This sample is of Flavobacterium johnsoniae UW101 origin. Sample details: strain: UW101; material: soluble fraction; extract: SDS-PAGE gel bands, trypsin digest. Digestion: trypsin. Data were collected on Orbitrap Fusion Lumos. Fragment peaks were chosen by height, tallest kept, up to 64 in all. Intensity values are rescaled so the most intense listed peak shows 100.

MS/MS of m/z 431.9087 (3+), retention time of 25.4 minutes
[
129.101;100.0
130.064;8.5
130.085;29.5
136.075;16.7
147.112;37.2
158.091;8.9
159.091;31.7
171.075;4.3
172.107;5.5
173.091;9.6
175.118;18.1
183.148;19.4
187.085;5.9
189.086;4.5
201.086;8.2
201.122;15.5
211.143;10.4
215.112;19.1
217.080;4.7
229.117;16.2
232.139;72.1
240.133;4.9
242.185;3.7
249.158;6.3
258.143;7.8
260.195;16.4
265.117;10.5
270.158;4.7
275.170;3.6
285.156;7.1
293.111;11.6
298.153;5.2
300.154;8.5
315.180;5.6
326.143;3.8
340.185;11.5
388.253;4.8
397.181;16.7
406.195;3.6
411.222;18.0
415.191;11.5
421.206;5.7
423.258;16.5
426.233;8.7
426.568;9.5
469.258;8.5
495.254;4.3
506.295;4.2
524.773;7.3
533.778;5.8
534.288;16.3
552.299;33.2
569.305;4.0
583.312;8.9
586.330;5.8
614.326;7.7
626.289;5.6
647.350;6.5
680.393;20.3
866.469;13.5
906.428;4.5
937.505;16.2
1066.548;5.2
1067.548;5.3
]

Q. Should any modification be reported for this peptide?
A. No, there is none to report.

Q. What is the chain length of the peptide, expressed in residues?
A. 10 amino acid residues.

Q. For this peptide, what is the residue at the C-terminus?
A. K (lysine).

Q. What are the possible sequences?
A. KVEAWKEYLK [confident]

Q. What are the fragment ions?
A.
m/z 129.10: y1-H2O
m/z 130.09: y1-NH3
m/z 136.08: immonium Y
m/z 147.11: y1
m/z 159.09: immonium W
m/z 173.09: internal EA-CO
m/z 201.09: internal EA
m/z 201.12: internal VE-CO
m/z 211.14: b2-NH3
m/z 229.12: internal VE
m/z 240.13: internal KE-H2O
m/z 242.19: y2-H2O
m/z 258.14: internal KE
m/z 260.20: y2
m/z 265.12: internal EY-CO
m/z 293.11: internal EY
m/z 300.15: internal VEA
m/z 315.18: internal WK
m/z 340.19: b3-NH3
m/z 406.20: internal EYL
m/z 411.22: b4-NH3
m/z 421.21: internal KEY
m/z 423.26: y3
m/z 426.23: prec-NH3³⁺
m/z 426.57: prec-NH3³⁺ M+1
m/z 469.26: y7²⁺
m/z 524.77: y8-H2O²⁺
m/z 533.78: y8²⁺
m/z 534.29: y4-H2O
m/z 552.30: y4
m/z 583.31: y9²⁺
m/z 586.33: a5
m/z 614.33: b5
m/z 680.39: y5
m/z 866.47: y6
m/z 937.51: y7
m/z 1066.55: y8
m/z 1067.55: y8 M+1